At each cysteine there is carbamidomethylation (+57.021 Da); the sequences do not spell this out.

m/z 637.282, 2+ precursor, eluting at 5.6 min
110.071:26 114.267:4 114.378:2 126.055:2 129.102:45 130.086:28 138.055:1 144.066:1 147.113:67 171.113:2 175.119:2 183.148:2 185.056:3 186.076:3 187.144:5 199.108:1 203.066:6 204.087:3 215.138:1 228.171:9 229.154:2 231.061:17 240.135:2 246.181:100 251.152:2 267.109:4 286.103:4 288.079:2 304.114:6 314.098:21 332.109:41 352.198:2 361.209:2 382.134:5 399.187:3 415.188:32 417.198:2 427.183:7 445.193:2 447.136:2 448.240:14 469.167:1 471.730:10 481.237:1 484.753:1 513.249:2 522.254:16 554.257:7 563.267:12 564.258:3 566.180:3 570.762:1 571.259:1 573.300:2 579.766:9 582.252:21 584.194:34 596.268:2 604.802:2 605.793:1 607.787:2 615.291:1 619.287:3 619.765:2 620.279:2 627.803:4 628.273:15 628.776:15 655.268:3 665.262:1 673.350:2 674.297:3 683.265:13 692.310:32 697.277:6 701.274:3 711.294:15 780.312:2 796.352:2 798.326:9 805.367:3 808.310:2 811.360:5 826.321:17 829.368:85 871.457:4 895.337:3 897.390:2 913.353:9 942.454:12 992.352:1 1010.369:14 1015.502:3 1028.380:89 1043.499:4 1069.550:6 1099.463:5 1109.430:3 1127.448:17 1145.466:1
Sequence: DDTIHEDSDVK
Assignment confidence: secure, 99%
Modifications: none
Elemental formula: C51H80N14O24
Calculated monoisotopic mass: 1272.5470 Da
Cleavages seen: 10 of 10
Observed mass: 1272.549 Da
Assignments:
imm(H) 110.07
y(1)-H2O 129.10
y(1)-NH3 130.09
y(1) 147.11
int. TI-CO 187.14
a(2) 203.07
int. TI 215.14
y(2)-H2O 228.17
y(2)-NH3 229.15
b(2) 231.06
y(2) 246.18
int. IH 251.15
int. HE 267.11
a(3) 304.11
b(3)-H2O 314.10
b(3) 332.11
int. TIH 352.20
y(3) 361.21
int. HED 382.13
y(7)++ 415.19
a(4) 417.20
b(4)-H2O 427.18
b(4) 445.19
int. EDSD 447.14
y(4) 448.24
int. HEDS 469.17
y(8)++ 471.73
int. TIHE 481.24
y(9)-H2O++ 513.25
y(9)++ 522.25
a(5) 554.26
y(5) 563.27
y(10)-H2O++ 570.76
y(10)-NH3++ 571.26
y(10)++ 579.77
b(5) 582.25
parent-H2O++ 628.27
parent-H2O++ isotope 628.78
y(6)-H2O 674.30
y(6) 692.31
b(6) 711.29
a(7) 798.33
b(7)-H2O 808.31
y(7)-H2O 811.36
b(7) 826.32
y(7) 829.37
b(8)-H2O 895.34
b(8) 913.35
y(8) 942.45
b(9)-H2O 1010.37
b(9) 1028.38
y(9) 1043.50
b(10)-H2O 1109.43
b(10) 1127.45

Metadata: Species sampled: Scophthalmus maximus. Sample details: material: liver lipid droplets; time: 48 hours post-injection; treatment: PBS injection (control). The digesting enzyme was trypsin. The instrument in this experiment was Q Exactive HF; ions were fragmented by HCD.